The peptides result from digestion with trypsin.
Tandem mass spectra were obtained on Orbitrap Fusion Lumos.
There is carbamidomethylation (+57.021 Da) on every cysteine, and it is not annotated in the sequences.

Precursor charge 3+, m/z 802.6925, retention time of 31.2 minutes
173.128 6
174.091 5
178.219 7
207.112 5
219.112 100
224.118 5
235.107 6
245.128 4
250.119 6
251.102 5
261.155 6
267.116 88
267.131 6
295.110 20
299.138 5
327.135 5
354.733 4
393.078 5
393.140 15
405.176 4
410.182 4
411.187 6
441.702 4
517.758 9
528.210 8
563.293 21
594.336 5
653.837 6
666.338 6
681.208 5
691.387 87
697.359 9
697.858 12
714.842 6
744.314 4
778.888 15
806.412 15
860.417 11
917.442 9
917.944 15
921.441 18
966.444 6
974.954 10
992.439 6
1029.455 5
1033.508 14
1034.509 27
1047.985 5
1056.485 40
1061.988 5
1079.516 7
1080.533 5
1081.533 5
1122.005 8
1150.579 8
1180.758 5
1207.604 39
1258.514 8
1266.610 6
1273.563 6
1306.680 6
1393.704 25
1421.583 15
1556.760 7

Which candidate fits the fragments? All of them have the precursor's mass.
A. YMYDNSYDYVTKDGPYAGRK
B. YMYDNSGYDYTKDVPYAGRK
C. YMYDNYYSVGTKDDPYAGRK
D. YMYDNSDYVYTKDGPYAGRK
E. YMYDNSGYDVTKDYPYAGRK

Answer: C
b and y ions with a match: 8 for A, 8 for B, 18 for C, 8 for D and 8 for E.

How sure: secure, 99%
Annotation:
207.112	int YA-CO
235.107	int YA
251.102	int YS
267.116	a2
295.110	b2
299.138	int YY-CO
327.135	int YY
393.140	int YDN
528.210	int NYYS
594.336	y5
653.837	y12++
691.387	y6
697.359	y13++
697.858	y13++ iso1
778.888	y14++
806.412	y7
860.417	y15++
917.442	y16++
917.944	y16++ iso1
921.441	y8
966.444	y17-NH3++
974.954	y17++
1056.485	y18++
1122.005	y19++
1150.579	y10
1207.604	y11
1306.680	y12
1393.704	y13
1556.760	y14